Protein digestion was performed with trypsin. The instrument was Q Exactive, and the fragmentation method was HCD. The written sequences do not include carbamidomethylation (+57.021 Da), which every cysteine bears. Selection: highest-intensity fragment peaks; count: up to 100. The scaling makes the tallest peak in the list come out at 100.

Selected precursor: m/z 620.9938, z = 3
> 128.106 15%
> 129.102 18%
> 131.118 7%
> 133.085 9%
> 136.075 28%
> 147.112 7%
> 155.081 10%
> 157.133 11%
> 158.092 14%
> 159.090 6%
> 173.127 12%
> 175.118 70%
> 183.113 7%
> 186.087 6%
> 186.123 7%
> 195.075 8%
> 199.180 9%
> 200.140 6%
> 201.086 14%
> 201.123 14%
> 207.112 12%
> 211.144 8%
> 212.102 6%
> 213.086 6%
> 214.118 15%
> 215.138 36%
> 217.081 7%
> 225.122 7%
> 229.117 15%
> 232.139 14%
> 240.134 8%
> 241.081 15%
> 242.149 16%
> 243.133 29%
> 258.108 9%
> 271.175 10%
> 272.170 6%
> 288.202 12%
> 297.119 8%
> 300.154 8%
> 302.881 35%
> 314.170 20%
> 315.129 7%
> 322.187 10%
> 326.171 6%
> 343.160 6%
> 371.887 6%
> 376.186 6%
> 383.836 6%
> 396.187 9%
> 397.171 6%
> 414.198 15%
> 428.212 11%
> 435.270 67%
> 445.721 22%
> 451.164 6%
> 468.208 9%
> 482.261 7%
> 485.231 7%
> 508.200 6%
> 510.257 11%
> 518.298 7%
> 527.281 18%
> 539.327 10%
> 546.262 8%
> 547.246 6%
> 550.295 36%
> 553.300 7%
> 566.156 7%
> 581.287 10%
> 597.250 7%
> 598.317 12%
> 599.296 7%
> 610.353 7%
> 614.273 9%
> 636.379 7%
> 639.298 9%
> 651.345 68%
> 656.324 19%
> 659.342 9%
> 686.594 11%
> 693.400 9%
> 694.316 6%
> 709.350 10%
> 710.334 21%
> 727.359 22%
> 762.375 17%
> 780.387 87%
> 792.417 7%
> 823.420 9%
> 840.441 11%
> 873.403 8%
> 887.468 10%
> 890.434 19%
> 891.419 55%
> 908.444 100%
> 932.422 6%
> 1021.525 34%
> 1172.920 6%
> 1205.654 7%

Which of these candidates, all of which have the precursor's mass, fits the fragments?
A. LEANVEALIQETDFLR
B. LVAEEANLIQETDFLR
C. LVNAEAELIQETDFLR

(A)

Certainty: 99%
Annotated peaks:
m/z 158.092: y1-NH3
m/z 175.118: y1
m/z 186.087: internal AN
m/z 186.123: internal NV-CO
m/z 201.086: internal EA
m/z 201.123: internal VE-CO
m/z 214.118: internal NV
m/z 215.138: a2
m/z 217.081: internal TD
m/z 225.122: b2-H2O
m/z 229.117: internal VE
m/z 242.149: internal IQ
m/z 243.133: b2
m/z 258.108: internal QE
m/z 271.175: y2-NH3
m/z 288.202: y2
m/z 297.119: internal EAN-H2O
m/z 300.154: internal VEA
m/z 314.170: b3
m/z 315.129: internal EAN
m/z 343.160: internal NVE
m/z 376.186: internal DFL
m/z 414.198: internal EANV
m/z 428.212: b4
m/z 435.270: y3
m/z 445.721: y7-H2O 2+
m/z 510.257: b5-NH3
m/z 527.281: b5
m/z 550.295: y4
m/z 639.298: b6-NH3
m/z 651.345: y5
m/z 656.324: b6
m/z 659.342: y11-NH3 2+
m/z 709.350: b7-H2O
m/z 710.334: b7-NH3
m/z 727.359: b7
m/z 762.375: y6-H2O
m/z 780.387: y6
m/z 823.420: b8-NH3
m/z 840.441: b8
m/z 890.434: y7-H2O
m/z 891.419: y7-NH3
m/z 908.444: y7
m/z 1021.525: y8
m/z 1205.654: y10